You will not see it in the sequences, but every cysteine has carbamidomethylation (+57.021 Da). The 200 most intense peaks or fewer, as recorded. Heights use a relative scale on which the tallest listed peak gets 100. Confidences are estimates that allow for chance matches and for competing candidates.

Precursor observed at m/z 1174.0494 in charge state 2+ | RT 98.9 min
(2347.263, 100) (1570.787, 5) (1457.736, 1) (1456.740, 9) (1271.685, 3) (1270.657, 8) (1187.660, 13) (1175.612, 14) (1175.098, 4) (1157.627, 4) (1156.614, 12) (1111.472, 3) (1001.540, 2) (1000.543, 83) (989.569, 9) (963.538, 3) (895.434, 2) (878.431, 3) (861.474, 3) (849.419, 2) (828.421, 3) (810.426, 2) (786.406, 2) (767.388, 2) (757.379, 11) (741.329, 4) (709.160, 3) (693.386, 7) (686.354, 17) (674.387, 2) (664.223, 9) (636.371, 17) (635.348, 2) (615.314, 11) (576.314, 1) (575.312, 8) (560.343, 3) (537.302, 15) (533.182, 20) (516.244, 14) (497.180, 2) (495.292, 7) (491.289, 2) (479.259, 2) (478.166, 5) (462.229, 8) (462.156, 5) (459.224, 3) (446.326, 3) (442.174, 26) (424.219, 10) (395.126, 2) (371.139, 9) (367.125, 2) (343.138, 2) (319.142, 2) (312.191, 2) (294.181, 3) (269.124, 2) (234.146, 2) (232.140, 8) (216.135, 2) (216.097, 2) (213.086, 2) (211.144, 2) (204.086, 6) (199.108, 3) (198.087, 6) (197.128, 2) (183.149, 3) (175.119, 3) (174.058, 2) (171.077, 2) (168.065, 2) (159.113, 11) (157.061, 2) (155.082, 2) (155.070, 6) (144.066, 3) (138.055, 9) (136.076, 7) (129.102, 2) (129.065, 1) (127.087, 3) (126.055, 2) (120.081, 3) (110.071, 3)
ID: [+42.0106]-MQCAMLNWNGVPTQVITEGR [almost certain]
Calculated monoisotopic mass: 2346.0919 Da; Matched intensity: 29%; Bonds covered: 13 of 19; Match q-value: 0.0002; Measured neutral mass: 2346.084 Da; Stretches of unproven order: Q2-A4, G10-V11, P12-Q14, T17-E18
Explained peaks: y1 = 175.119, y2 = 232.140, y4 = 462.229, y5 = 575.312, y6 = 674.387, y9 = 1000.543, y11 = 1156.614, y12 = 1270.657, y13 = 1456.740, y14 = 1570.787, b1 = 174.058, b4 = 533.182, b5 = 664.223, y5 M+1 = 576.314, y9 M+1 = 1001.540, y11 M+1 = 1157.627, y13 M+1 = 1457.736

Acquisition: The sample was prepared from Apis mellifera. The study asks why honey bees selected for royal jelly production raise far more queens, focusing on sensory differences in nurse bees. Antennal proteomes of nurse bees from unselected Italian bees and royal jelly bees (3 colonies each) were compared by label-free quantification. Digest: trypsin. Note that the instrument was Q Exactive.